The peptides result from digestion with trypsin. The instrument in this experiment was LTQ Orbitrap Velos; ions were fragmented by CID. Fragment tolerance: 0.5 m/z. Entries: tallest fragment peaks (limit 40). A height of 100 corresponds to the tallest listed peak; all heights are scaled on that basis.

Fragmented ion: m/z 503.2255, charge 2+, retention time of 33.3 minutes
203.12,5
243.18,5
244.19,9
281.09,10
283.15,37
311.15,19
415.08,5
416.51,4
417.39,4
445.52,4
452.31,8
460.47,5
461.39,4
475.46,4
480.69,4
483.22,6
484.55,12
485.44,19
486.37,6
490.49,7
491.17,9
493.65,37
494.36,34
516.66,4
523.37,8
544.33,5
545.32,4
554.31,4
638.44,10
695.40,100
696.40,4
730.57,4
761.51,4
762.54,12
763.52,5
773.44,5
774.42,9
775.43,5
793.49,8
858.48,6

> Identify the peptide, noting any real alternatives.
1. FYGDAYNR, probability 99%

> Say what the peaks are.
283.15 (a2+), 311.15 (b2+), 452.31 (y3+), 483.22 (b4+), 494.36 (precursor-H2O++), 523.37 (y4+), 554.31 (b5+), 638.44 (y5+), 695.40 (y6+), 696.40 (y6+ isotope), 858.48 (y7+)